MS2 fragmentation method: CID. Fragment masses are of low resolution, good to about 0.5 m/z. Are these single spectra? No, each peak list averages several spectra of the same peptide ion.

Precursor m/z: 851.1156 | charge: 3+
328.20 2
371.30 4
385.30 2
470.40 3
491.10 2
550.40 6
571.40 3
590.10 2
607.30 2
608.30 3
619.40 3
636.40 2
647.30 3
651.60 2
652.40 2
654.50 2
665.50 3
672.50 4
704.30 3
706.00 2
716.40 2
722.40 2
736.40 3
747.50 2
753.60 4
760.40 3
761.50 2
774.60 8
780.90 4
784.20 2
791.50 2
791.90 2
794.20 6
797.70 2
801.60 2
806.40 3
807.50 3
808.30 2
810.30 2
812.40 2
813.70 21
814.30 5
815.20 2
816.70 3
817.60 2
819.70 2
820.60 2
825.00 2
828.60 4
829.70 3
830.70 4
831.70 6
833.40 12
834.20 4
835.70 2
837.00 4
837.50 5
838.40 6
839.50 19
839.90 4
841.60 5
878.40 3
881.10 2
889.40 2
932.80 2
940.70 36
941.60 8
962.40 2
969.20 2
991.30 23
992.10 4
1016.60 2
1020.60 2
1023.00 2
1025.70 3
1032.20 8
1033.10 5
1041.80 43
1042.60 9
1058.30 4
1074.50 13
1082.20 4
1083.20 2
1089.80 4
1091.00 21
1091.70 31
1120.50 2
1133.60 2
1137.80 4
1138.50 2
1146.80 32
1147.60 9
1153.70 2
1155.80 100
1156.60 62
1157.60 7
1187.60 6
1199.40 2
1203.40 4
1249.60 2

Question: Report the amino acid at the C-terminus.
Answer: K (lysine).

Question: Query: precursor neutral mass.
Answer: From (m/z − 1.00728) × 3 we get 2550.325 Da.

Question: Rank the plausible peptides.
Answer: IKEVTTPYVRDEELSCSVLELK
Estimated probability: 99%

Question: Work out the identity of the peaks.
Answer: 1155.80 (y20++), 1041.80 (y18++), 940.70 (y16++), 1146.80 (b20++), 991.30 (y17++ or y9), 1091.00 (y19++), 813.70 (y21+++), 1187.60 (b10), 672.50 (b6), 878.40 (y8), 470.40 (b4), 571.40 (b5), 791.50 (y7), 1120.50 (y10), 1249.60 (y11)

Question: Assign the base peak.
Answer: The signal at m/z 1155.80 is annotated y20++: the last 20 residues (EVTTPYVRDEELSCSVLELK), charge 2+.

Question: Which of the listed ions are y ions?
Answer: y7, y8, y10, y11, y16, y18, y19, y20 and y21.

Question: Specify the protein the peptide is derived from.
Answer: Serine protease inhibitor 2.1 (P09005), residues 42 to 63; it is shared, with other genes numbering 1.